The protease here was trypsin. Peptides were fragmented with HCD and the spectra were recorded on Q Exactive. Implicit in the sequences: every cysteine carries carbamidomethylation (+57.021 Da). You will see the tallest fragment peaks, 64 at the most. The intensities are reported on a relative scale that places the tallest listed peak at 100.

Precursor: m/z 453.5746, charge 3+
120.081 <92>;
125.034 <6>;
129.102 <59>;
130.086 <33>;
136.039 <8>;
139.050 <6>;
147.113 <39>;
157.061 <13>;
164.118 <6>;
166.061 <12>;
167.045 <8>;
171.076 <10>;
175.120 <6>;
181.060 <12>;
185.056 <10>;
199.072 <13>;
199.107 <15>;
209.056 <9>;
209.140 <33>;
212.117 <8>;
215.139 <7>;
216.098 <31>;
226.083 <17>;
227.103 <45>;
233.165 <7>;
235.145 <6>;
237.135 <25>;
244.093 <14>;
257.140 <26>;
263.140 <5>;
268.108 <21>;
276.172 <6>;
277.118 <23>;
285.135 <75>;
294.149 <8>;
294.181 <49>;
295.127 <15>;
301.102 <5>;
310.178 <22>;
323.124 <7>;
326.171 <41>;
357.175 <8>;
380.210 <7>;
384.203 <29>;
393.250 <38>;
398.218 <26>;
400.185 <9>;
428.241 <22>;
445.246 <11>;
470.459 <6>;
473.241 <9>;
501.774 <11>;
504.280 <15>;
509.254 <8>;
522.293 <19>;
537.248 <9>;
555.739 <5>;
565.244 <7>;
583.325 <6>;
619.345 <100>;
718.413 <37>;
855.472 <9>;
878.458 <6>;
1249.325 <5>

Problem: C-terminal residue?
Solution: Lysine, i.e. K.

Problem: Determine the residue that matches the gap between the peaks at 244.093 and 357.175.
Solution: The gap equals 113.082 and corresponds to leucine or isoleucine (L/I), which has a residue mass of 113.084.

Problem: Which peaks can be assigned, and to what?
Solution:
147.113 → y1
294.181 → y2
393.250 → y3
522.293 → y4
619.345 → y5
310.178 → y5++
718.413 → y6
855.472 → y7
428.241 → y7++
501.774 → y8++
244.093 → b2
357.175 → b3
129.102 → y1-H2O
130.086 → y1-NH3
276.172 → y2-H2O
504.280 → y4-H2O
226.083 → b2-H2O
216.098 → a2
199.107 → internal PE-CO
209.140 → internal HV-CO
227.103 → internal PE
237.135 → internal HV
257.140 → internal FH-CO
285.135 → internal FH
326.171 → internal VPE
384.203 → internal FHV
398.218 → internal IFH
473.241 → internal PEVF
120.081 → F immonium

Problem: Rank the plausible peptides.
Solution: NEIFHVPEVFK
Confidence: near certain

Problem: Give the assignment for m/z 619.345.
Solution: m/z 619.345 is y5: the last 5 residues (PEVFK), charge 1+.

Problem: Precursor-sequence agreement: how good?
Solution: Theory gives m/z 453.5750; the error is then -0.8 ppm.

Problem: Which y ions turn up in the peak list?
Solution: y1, y2, y3, y4, y5, y6, y7 and y8.

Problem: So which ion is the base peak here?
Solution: m/z 619.345 is labelled y5, which refers to the last 5 residues (PEVFK), charge 1+.